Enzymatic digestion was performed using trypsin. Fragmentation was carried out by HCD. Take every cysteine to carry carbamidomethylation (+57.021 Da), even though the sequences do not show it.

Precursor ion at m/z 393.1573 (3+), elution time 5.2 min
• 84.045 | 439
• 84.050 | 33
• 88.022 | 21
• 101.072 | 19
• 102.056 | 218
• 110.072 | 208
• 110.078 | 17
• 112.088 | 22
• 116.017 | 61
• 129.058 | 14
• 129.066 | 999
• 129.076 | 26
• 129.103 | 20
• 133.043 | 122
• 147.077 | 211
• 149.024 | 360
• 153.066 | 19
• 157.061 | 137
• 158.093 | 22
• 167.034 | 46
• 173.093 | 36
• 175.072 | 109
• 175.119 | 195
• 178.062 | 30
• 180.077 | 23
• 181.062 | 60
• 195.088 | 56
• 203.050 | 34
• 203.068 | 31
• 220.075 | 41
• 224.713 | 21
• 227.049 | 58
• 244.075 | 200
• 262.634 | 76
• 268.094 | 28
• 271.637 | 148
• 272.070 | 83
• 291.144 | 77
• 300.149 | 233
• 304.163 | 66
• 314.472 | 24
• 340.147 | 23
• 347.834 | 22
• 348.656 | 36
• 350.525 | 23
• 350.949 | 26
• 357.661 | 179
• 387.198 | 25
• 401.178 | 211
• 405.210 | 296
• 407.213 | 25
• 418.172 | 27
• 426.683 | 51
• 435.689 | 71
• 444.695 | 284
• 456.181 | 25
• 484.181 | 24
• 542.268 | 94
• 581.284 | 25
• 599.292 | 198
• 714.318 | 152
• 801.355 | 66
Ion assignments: 84.045: immonium E-H2O; 102.056: a1; 110.072: immonium H; 112.088: immonium R-NH3; 133.043: immonium C(cam); 147.077: SS-CO internal; 157.061: SS-H2O internal; 158.093: y1-NH3; 175.072: SS internal; 175.119: y1; 195.088: GH internal; 203.068: SD internal; 262.634: y4-H2O²⁺; 271.637: y4²⁺; 272.070: b2-H2O; 291.144: y5-H2O²⁺; 300.149: y5²⁺; 304.163: y2; 348.656: y6-H2O²⁺; 357.661: y6²⁺; 387.198: y3-H2O; 401.178: y7²⁺; 405.210: y3; 435.689: y8-H2O²⁺; 444.695: y8²⁺; 542.268: y4; 581.284: y5-H2O; 599.292: y5; 714.318: y6; 801.355: y7
Sequence: ECSSDGHTER, secure, 99%
Monoisotopic mass: 1176.4466 Da
Matched intensity: 63%
Bond coverage: 8 of 9
Observed mass: 1176.450 Da